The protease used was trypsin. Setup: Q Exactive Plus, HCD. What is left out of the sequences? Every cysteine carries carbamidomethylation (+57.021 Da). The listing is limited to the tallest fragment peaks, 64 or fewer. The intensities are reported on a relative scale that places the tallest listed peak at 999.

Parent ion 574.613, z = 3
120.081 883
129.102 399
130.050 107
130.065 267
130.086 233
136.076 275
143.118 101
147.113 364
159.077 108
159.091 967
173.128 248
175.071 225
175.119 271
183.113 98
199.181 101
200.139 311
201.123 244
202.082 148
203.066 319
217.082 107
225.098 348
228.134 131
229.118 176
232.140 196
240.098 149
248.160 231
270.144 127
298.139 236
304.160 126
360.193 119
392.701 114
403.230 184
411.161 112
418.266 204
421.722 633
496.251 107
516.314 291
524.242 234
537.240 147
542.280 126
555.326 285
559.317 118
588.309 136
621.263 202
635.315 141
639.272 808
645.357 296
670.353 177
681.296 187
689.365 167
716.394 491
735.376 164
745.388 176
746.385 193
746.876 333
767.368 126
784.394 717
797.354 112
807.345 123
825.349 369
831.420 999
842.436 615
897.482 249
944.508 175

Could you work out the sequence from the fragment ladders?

With m/z 574.613 and charge 3+, the precursor has a neutral mass of 1720.817 Da.

With water plus a proton (19.018) as the starting point, the y ladder from the C-terminus reads:
y1 147.113: +128.095 = K
y2 248.160: +101.047 = T
y4 418.266: +170.106 = a gap consistent with A + V, or G + L/I
y5 555.326: +137.060 = H
y6 670.353: +115.027 = D
y7 784.394: +114.041 = N
y8 897.482: +113.088 = L/I
Step from the final y ion to the whole peptide (MH+): 824.34 = an unassigned stretch

b ladder, read from the N-terminal end, beginning with a proton (1.007):
b2 225.098: +224.091 = a gap consistent with H + S
b 411.161: +186.063 = a gap consistent with W, or A + D, or E + G
b 524.242: +113.081 = L/I
b 639.272: +115.030 = D
b 825.349: +186.077 = W

Combined: {224.091}{186.063}LDWLNDH{170.106}TK. These steps give only the mass of each gap. Any L could be I.

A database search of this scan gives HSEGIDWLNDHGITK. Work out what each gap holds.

224.091: HS, 224.091 by calculation
186.063: EG, 186.064 by calculation
170.106: GI, 170.106 by calculation
Calculated mass 1720.817 Da; observed 1720.817 Da.

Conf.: 99%
Fragment ions:
y1-H2O: 129.102
y1-NH3: 130.086
y1: 147.113
imm(W): 159.091
y4-NH3++: 201.123
b2: 225.098
y2: 248.160
y7++: 392.701
b4: 411.161
y4: 418.266
a5: 496.251
b5: 524.242
y9++: 542.280
y5: 555.326
b6-H2O: 621.263
b6: 639.272
y6: 670.353
b12++: 681.296
y7-NH3: 767.368
y7: 784.394
a7: 797.354
b7-H2O: 807.345
b7: 825.349
y8: 897.482
Likely also present: DSLDAELVER/2 at m/z 573.79, with y1 175.119, b2 203.066, y2 304.160, y3 403.230, y4 516.314, y5 645.357, y6 716.394, y7 831.420, y8 944.508